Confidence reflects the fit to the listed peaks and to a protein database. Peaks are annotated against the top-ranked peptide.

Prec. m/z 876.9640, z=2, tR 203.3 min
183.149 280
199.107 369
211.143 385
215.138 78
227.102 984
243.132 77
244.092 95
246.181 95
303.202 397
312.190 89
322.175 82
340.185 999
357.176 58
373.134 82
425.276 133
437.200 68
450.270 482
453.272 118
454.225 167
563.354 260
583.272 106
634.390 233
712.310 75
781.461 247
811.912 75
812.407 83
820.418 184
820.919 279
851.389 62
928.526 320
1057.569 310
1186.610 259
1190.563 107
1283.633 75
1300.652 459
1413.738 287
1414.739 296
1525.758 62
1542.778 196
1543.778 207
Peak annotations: 246.181: y2 +VK, 303.202: y3 +G, 450.270: y4 +F, 563.354: y5 +L, 634.390: y6 +A, 781.461: y7 +F, 928.526: y8 +F, 1057.569: y9 +E, 1186.610: y10 +E, 1300.652: y11 +N, 1413.738: y12 +L, 1542.778: y13 +E, 820.418: y14(2+) +P, 211.143: b2 +LP, 340.185: b3 +E, 453.272: b4 +L, 1190.563: b10, 1283.633: y11-NH3, 1525.758: y13-NH3, 811.912: y14-NH3(2+), 322.175: b3-H2O, 183.149: a2, 312.190: a3, 425.276: a4, 199.107: PE-CO internal, 215.138: EL-CO internal, 227.102: PE internal, 243.132: EL internal, 244.092: NE internal, 357.176: ELN internal, 373.134: NEE internal, 454.225: PELN internal, 583.272: PELNE internal, 712.310: PELNEE internal, 812.407: y14-NH3(2+)+i, 820.919: y14(2+)+i, 1414.739: y12+i, 1543.778: y13+i
Call: LPELNEEFFALFGVK
Assignment confidence: 99%
Alternative assignments: none found
PTMs: none
Formula: C85H125N17O23
Matched intensity: 99%
Bonds covered: 13 of 14
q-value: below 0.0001
From protein: Trigger factor (tig, Q9I2U2)
Location: 245-259
Precursor neutral mass: 1751.913 Da
Order not shown by the fragments: V14-K15

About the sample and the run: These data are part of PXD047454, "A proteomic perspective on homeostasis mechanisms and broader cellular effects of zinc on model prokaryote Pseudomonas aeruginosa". Taxonomy: Pseudomonas aeruginosa PAO1. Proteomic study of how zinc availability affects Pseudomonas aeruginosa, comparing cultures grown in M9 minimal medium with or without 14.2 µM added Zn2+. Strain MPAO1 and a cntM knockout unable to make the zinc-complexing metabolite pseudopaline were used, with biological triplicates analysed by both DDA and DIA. Sample details: material: cells; medium: M9 minimal medium; time: 16 h (mid-log phase). The peptides come from proteins digested with trypsin. Mass spectrometer: Q Exactive.